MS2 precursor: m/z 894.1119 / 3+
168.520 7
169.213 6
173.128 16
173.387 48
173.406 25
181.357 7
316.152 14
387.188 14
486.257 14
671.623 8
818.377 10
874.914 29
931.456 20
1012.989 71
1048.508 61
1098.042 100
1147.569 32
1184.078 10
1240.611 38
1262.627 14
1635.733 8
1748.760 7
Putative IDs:
#1 SLDAVVAYLIDEEGTESEVKDLER (confidence 90%)
Molecular formula: C115H186N28O45
Theoretical neutral mass: 2679.3127 Da
Precursor error: +0.4 ppm
Backbone bonds with an ion: 10 of 23
Protein: Type I restriction enzyme EcoKI subunit R (FEAC_25670, A0A0D8FR45)
Location: 783-806
Organism: Ferrimicrobium acidiphilum
Measured neutral mass: 2679.314 Da
Order not fixed by the main ion series: S1-L2, D11-E13, G14-R24
Ion assignments:
- 1262.63: y11
- 1635.73: y14
- 818.38: y14²⁺
- 874.91: y15²⁺
- 931.46: y16²⁺
- 1012.99: y17²⁺
- 1048.51: y18²⁺
- 1098.04: y19²⁺
- 1147.57: y20²⁺
- 1240.61: y22²⁺
- 316.15: b3
- 387.19: b4
- 486.26: b5
- 173.13: a2

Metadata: Species sampled: Ferrimicrobium acidiphilum DSM 19497. Conditions of this sample: run type: fraction series; strain: DSM 19497; material: cells; fraction: basic reverse phase fraction 09. Digested with trypsin. Recorded with HCD fragmentation (instrument: Orbitrap Fusion).